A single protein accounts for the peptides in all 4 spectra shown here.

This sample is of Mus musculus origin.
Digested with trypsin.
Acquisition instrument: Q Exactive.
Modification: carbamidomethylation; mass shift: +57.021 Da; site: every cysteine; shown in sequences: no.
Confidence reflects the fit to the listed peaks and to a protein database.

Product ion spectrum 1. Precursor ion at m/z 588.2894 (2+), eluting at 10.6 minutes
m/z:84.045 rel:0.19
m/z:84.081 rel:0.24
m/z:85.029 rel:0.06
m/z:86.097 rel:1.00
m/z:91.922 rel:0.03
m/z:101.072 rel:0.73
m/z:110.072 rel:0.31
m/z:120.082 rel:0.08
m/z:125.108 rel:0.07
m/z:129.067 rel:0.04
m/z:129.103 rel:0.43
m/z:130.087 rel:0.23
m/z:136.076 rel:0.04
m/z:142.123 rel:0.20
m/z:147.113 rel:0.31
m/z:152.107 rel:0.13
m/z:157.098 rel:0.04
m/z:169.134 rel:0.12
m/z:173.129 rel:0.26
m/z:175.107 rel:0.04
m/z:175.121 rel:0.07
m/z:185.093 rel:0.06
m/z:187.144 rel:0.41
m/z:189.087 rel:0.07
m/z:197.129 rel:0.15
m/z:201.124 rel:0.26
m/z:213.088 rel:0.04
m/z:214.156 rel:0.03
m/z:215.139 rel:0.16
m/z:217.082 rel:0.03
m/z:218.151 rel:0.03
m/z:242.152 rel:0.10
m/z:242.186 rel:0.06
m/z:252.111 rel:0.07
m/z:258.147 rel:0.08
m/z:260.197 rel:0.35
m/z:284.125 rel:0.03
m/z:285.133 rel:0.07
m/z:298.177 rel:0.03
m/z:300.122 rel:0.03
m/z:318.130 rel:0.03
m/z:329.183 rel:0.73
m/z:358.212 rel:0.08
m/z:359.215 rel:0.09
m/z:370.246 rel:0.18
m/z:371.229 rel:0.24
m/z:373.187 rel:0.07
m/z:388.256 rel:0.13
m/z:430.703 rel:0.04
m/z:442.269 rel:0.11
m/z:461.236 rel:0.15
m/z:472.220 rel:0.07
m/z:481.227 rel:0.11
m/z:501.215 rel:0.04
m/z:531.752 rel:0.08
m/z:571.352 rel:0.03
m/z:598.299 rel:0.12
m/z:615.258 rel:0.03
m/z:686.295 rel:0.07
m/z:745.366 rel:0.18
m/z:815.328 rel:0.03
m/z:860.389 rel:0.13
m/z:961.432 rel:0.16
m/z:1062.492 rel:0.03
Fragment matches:
- immonium E-H2O, 84.05
- immonium K-NH3, 84.08
- immonium L/I, 86.10
- immonium H, 110.07
- immonium F, 120.08
- y_1-H2O, 129.10
- y_1-NH3, 130.09
- y_1, 147.11
- a_2, 187.14
- internal TD-CO, 189.09
- b_2-H2O, 197.13
- b_2, 215.14
- internal TD, 217.08
- internal HN, 252.11
- y_2-H2O, 258.15
- b_3-H2O, 298.18
- internal TTD-H2O, 300.12
- internal TTD, 318.13
- y_3-H2O, 329.18
- y_6(2+), 373.19
- y_7(2+), 430.70
- y_4, 461.24
- y_8-H2O(2+), 472.22
- y_8(2+), 481.23
- internal TDFH, 501.22
- y_9(2+), 531.75
- y_5, 598.30
- y_6, 745.37
- y_7, 860.39
- y_8, 961.43
- y_9, 1062.49
Leading candidate: LTTDFHNAEK
Estimated confidence: 99%

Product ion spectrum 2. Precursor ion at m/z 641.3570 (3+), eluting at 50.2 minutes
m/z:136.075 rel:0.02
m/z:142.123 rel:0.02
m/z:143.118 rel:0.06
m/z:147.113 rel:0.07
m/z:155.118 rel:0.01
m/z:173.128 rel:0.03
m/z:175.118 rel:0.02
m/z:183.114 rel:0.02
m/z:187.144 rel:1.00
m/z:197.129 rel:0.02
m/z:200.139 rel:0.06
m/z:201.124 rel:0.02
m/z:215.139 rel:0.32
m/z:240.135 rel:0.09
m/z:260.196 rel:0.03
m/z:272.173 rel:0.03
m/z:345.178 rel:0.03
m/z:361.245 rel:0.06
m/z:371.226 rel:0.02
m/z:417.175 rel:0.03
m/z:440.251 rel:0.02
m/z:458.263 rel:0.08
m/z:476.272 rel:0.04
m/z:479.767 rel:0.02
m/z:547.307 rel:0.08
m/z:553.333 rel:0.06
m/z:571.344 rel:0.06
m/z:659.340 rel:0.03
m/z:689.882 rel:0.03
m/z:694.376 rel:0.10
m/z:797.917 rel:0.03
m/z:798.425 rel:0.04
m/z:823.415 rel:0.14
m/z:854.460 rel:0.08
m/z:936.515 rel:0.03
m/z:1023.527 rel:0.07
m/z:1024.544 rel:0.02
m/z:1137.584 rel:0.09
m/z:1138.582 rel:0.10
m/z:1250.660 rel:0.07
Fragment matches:
- y_1, 147.11
- internal LS-CO, 173.13
- internal LS-H2O, 183.11
- a_2, 187.14
- b_2-H2O, 197.13
- internal LS, 201.12
- b_2, 215.14
- y_2, 260.20
- internal SEK, 345.18
- y_3, 361.25
- internal EKL, 371.23
- y_4-H2O, 458.26
- y_4, 476.27
- y_5, 547.31
- y_12(2+), 689.88
- y_6, 694.38
- y_14(2+), 797.92
- y_14(2+) isotope, 798.43
- y_7, 823.42
- y_15(2+), 854.46
- y_9, 1023.53
- y_10, 1137.58
- y_10 isotope, 1138.58
- y_11, 1250.66
Leading candidate: TLLSEKLNSIEFADTIK
Estimated confidence: 99%

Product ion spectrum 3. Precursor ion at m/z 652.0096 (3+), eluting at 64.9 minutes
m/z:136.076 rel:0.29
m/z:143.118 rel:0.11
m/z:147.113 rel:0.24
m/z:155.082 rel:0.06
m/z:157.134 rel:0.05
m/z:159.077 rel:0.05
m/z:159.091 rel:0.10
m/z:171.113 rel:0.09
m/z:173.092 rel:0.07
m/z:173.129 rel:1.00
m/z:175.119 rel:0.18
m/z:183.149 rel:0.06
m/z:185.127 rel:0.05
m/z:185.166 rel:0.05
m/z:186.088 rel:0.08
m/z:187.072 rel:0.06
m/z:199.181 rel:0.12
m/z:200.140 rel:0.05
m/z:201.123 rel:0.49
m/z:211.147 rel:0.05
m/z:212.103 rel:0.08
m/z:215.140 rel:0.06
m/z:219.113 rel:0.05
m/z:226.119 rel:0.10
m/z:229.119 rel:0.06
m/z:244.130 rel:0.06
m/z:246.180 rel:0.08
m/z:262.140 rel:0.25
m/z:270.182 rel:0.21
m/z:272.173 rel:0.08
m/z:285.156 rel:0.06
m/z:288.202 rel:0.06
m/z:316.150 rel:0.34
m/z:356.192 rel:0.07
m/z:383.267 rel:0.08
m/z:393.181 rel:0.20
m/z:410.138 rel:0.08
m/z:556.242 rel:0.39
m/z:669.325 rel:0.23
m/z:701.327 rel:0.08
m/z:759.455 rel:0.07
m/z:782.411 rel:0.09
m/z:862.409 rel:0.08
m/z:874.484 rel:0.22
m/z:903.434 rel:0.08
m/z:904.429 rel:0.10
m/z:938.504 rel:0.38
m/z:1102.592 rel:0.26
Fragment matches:
- immonium Y, 136.08
- a_2, 143.12
- y_1, 147.11
- b_2, 171.11
- y_2-H2O, 244.13
- y_2, 262.14
- internal IGV, 270.18
- b_3, 285.16
- b_4, 356.19
- internal IGVL, 383.27
- y_3, 393.18
- internal YMD, 410.14
- y_4, 556.24
- y_5, 669.33
- b_7-NH3, 701.33
- y_6, 782.41
- b_9, 903.43
- y_8, 938.50
Leading candidate: VANAQSFNAIGVLIYMDK
Estimated confidence: 99%

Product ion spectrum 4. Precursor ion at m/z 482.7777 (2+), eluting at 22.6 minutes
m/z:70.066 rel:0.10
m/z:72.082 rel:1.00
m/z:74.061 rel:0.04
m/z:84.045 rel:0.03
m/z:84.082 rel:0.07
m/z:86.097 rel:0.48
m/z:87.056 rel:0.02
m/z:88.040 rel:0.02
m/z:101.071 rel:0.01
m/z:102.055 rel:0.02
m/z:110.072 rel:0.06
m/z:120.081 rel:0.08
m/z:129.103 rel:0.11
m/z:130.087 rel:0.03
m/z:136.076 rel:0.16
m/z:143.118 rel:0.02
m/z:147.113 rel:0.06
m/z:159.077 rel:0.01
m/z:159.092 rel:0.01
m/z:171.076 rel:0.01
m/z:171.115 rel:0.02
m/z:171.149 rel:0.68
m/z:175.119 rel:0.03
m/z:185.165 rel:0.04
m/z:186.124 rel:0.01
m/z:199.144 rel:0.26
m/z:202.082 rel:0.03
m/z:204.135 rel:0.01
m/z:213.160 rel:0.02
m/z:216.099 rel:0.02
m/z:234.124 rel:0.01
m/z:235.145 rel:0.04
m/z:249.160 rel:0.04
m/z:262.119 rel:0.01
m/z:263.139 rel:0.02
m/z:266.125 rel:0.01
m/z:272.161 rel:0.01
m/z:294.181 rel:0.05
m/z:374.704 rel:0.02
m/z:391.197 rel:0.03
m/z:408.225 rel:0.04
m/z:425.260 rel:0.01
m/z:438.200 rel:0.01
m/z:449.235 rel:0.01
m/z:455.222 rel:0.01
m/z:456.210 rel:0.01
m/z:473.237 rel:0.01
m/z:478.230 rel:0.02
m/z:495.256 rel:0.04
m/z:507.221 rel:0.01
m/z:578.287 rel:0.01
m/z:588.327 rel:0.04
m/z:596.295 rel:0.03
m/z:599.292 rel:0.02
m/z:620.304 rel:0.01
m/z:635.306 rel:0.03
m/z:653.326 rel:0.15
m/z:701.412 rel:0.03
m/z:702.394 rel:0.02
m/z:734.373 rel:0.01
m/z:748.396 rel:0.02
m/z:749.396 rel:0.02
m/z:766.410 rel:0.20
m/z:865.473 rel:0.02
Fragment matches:
- immonium V, 72.08
- immonium T, 74.06
- immonium K-NH3, 84.08
- immonium L/I, 86.10
- immonium N, 87.06
- immonium F, 120.08
- y_1-H2O, 129.10
- y_1-NH3, 130.09
- internal LG-CO, 143.12
- y_1, 147.11
- internal GT, 159.08
- internal LG, 171.12
- a_2, 171.15
- internal VL-CO, 185.17
- b_2, 199.14
- internal SN, 202.08
- internal VL, 213.16
- internal NF-CO, 234.12
- internal NF, 262.12
- internal LGT, 272.16
- y_2, 294.18
- y_7-H2O(2+), 374.70
- y_3-NH3, 391.20
- y_3, 408.23
- y_4-NH3, 478.23
- y_4, 495.26
- y_6, 653.33
- y_7-H2O, 748.40
- y_7, 766.41
- y_8, 865.47
Leading candidate: VVLGTSNFK
Estimated confidence: 99%

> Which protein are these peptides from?
Transferrin receptor protein 1 (Tfrc, Q62351).

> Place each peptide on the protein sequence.
TLLSEKLNSIEFADTIK (131-147), VANAQSFNAIGVLIYMDK (270-287), VVLGTSNFK (490-498), LTTDFHNAEK (659-668).

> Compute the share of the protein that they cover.
The peptides include 54 of the 763 residues of the protein (7%).